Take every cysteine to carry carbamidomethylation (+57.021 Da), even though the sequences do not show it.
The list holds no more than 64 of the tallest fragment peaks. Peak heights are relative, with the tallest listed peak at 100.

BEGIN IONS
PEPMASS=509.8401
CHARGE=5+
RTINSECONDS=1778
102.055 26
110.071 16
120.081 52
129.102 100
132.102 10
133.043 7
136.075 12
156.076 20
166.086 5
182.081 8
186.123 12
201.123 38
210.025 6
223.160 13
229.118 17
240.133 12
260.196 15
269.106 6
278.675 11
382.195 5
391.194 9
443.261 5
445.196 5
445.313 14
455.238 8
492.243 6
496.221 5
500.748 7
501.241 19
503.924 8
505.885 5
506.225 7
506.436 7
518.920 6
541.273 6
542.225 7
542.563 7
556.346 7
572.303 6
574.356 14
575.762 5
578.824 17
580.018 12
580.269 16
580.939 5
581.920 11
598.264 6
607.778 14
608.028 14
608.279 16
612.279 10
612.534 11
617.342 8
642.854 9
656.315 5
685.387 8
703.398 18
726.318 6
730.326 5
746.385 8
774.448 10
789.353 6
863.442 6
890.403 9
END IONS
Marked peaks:
y(1): 132.102
y(2): 260.196
y(4): 445.313
y(4)^2: 223.160
y(5): 574.356
y(6): 703.398
y(9)^2: 541.273
y(11)^2: 656.315
y(13)^3: 518.920
y(15)^3: 580.939
y(18)^3: 730.326
b(2): 229.118
b(8)^2: 496.221
b(13)^3: 542.225
y(5)-H2O: 556.346
y(5)-H2O^2: 278.675
y(6)-H2O: 685.387
a(2): 201.123
precursor-NH3^5: 506.436
internal-EGKK: 443.261
immonium E: 102.055
immonium F: 120.081
immonium C(cam): 133.043
b(13)^3 M+1: 542.563
Rank 1: VEKCCKADDKETCFAEEGKKL
Probability: 0.99
Competing matches: none close
Modified residues: only the fixed ones
Mass error: -0.7 ppm
Matched intensity: 39%
Bonds covered: 12 of 20
Residues whose order the peaks leave open: V1-E2, C4-K6, A7-D8, D9-K10, E11-T12, F14-A15, G18-K19

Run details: This sample is of Homo sapiens origin. Recorded for this sample: material: prefrontal cortex, sarkosyl-insoluble filament extract; clinical group: FTLD-TDP type C; extract: sarkosyl-insoluble, chymotrypsin digest; fraction: 1. Digestion: chymotrypsin. Fragment spectra were generated by HCD and measured on Q Exactive Plus.